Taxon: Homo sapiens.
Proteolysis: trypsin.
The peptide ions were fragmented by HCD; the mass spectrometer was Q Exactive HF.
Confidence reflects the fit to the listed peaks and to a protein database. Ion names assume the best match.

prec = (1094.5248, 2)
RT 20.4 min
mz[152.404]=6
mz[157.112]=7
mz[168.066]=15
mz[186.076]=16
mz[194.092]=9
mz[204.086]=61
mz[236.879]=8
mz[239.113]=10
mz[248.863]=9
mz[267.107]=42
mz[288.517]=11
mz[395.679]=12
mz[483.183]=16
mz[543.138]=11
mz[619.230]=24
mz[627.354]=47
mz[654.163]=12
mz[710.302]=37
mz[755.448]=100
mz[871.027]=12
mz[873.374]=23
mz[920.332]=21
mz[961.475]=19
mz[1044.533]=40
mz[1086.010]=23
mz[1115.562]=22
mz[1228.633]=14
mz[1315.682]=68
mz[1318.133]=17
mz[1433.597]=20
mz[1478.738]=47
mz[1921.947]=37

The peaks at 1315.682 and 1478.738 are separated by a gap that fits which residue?
Spacing 163.056 -> tyrosine (Y), residue mass 163.063.

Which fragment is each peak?
mz,ion
627.354,y5
755.448,y6 +K
1044.533,y8 +C(+71.04)D
1115.562,y9 +A
1228.633,y10 +I
1315.682,y11 +S
1478.738,y12 +Y
1921.947,y16
961.475,y16++
267.107,b2 +HE
483.183,b4 +SE
710.302,b6 +NL
873.374,b7 +Y
1433.597,b12
239.113,a2
1086.010,prec-NH3++

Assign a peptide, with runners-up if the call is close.
HESENLYSIAC(+71.04)DKPQQVR (confidence 0.99)

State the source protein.
Collagen alpha-2(VI) chain (COL6A2, P12110), residues 767 to 784.

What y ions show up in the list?
y5, y6, y8, y9, y10, y11, y12 and y16.

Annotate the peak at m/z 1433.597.
The ion b12 gives the peak at m/z 1433.597; it corresponds to the first 12 residues (HESENLYSIACD), charge 1+.

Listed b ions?
b2, b4, b6, b7 and b12.